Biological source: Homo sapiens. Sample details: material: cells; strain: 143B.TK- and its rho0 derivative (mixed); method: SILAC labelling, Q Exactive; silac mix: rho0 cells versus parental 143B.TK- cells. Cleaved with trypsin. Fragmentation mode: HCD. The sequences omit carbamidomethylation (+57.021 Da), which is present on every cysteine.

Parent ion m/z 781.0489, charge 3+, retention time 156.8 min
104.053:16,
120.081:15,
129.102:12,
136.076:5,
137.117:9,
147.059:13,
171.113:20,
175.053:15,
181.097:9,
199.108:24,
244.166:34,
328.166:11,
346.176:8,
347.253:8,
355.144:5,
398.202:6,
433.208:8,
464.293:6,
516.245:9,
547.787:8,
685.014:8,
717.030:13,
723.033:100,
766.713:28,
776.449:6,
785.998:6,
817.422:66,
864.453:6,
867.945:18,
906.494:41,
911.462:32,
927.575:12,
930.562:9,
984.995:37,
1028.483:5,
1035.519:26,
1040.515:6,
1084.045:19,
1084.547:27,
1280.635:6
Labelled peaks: y2 +PK = 244.166 | y10++ = 547.787 | y12 +GE = 1280.635 | y16++ = 817.422 | y17++ +T = 867.945 | y18++ +S = 911.462 | y19++ +F = 984.995 | y20++ +T = 1035.519 | y21++ +P = 1084.045 | y21+++ = 723.033 | b1 +[+43.0058]-M = 175.053 | y1-H2O = 129.102 | b3-H2O = 355.144 | a1 = 147.059 | internal-PT-CO = 171.113 | internal-PT-H2O = 181.097 | internal-PT = 199.108 | internal-PTF-H2O = 328.166 | internal-PTF = 346.176 | internal-PTFS = 433.208 | imm. M = 104.053 | imm. F = 120.081 | y21++ isotope = 1084.547
Likeliest peptide: [+43.0058]-MPTFSTPGAKGEGPDVHMTLPK (confidence 90%)
PTMs: carbamylation on the N-terminus
Elemental formula: C102H161N27O32S2
Calculated mass: 2340.1242 Da
Error: +0.3 ppm
Bonds covered: 9 of 21
Protein: Neuroblast differentiation-associated protein AHNAK (AHNAK, Q09666)
Location: 633-654
Species: Homo sapiens
Measured neutral mass: 2340.125 Da
Order taken from the database: P7-K10, G11-E12, G13-L20, P21-K22